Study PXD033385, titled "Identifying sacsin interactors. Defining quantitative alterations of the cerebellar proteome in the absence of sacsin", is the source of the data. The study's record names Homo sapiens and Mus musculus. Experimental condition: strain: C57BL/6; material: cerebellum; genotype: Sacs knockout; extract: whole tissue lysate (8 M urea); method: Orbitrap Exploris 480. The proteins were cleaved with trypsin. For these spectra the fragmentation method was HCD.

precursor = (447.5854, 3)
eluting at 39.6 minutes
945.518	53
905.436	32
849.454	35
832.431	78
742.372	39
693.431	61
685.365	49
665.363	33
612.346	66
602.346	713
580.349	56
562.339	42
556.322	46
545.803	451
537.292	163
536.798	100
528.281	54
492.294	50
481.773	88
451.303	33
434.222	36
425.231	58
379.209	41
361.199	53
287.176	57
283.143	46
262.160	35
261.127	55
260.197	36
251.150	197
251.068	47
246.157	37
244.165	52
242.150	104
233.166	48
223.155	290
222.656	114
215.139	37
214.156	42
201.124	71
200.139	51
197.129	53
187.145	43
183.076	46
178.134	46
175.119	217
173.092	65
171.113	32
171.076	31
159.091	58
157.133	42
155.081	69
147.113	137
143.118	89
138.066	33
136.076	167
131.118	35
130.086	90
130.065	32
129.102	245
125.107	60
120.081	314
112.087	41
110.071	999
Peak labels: 175.119 y1, 222.656 y3(2+), 287.176 y4(2+), 849.454 y6, 425.231 y6(2+), 481.773 y7(2+), 545.803 y8(2+), 602.346 y9(2+), 251.150 b2, 379.209 b3, 492.294 b4, 556.322 y4-NH3, 685.365 y5-NH3, 832.431 y6-NH3, 945.518 y7-NH3, 536.798 y8-H2O(2+), 537.292 y8-NH3(2+), 361.199 b3-H2O, 223.155 a2, 214.156 internal LQ-CO, 242.150 internal LQ, 528.281 internal EELR, 110.071 imm(H), 112.087 imm(R-NH3), 120.081 imm(F)
Match: HLQLFEELRR - 99%
Mods: none
Elemental formula: C60H97N19O16
Cleavages seen: 7 of 9
Measured neutral mass: 1339.734 Da